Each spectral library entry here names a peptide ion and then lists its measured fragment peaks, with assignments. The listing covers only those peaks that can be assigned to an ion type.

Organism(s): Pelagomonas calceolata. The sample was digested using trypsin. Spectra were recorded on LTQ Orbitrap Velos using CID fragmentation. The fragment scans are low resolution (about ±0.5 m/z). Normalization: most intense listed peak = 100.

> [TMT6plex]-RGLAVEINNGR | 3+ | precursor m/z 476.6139
158.0	6	y1-NH3
314.3	17	b4++
346.1	10	y3
358.2	8	a1
363.7	21	b5++
426.2	11	b2-NH3
428.4	100	b6++
443.2	24	y4-NH3 or b2
485.1	13	b7++
539.4	17	b3-NH3
540.4	5	b3-NH3 M+1
542.0	38	b8++
556.3	9	b3 or y5-NH3
573.3	39	y5
574.3	12	y5 M+1
610.4	36	b4-NH3
611.4	12	b4-NH3 M+1
627.4	22	b4 or b10++
684.4	5	y6-H2O
702.4	31	y6
703.3	11	y6 M+1
709.5	9	b5-NH3
710.5	5	b5-NH3 M+1
801.4	7	y7
855.5	8	b6
Assignment confidence: 99%

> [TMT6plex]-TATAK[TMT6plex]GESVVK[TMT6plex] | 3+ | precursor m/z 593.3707
376.2	62	y1
402.2	15	b2
475.3	31	y2
559.7	100	b7++
603.1	26	y7++ or b8++
638.4	28	y8++
652.4	27	b9++
661.4	28	y4
689.3	39	y9++
702.2	38	b10++
847.4	14	y6
Assignment confidence: 99%

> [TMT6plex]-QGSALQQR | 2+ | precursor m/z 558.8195
175.2	24	y1
358.2	63	b1
415.2	24	b2
502.3	34	b3
573.3	100	b4
574.3	28	b4 M+1
658.4	15	a5
686.4	90	b5
687.4	30	b5 M+1
759.4	84	y7
760.4	29	y7 M+1
814.5	52	b6
815.5	22	b6 M+1
942.5	29	b7
943.5	16	b7 M+1
Assignment confidence: 99%